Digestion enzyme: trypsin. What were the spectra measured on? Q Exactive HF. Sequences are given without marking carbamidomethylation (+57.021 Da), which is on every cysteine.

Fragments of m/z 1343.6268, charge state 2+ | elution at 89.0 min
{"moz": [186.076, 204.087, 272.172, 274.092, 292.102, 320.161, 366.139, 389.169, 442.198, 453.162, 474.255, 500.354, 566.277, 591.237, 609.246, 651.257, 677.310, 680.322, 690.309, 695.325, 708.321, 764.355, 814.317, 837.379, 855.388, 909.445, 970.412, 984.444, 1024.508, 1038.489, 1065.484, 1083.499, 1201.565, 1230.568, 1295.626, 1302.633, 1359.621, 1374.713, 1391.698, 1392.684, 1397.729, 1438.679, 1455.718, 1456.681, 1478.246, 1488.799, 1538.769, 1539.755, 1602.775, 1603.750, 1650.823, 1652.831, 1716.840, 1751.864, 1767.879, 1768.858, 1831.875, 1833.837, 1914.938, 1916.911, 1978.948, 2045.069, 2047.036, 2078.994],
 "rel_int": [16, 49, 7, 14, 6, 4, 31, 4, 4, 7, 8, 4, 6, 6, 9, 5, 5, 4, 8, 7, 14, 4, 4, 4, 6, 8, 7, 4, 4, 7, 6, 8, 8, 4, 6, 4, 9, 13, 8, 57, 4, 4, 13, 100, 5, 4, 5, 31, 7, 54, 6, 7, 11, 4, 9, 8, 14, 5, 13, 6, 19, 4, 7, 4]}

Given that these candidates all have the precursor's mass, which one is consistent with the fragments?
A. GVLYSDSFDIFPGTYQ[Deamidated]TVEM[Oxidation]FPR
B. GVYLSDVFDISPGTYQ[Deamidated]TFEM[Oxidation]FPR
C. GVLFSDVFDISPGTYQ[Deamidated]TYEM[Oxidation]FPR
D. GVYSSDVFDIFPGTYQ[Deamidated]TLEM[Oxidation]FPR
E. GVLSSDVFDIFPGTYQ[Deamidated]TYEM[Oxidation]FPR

D fits best.

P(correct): 0.99
Fragment matches:
1456.681: y12
1392.684: y12-64
1603.750: y13
1539.755: y13-64
1978.948: y16
1831.875: y15
708.321: b7
1914.938: y16-64
1716.840: y14
609.246: b6
1359.621: y11
690.309: b7-18
1083.499: b10
1201.565: y9
909.445: y7
970.412: b9
1038.489: y8
1652.831: y14-64
695.325: y5
453.162: YSSD internal
272.172: y2
1065.484: b10-18
591.237: b6-18
566.277: y4
855.388: b8
1295.626: y11-64
677.310: y5-18
1438.679: y12-18
680.322: y11^2+
837.379: b8-18
389.169: SSDV internal
1230.568: b11
320.161: b3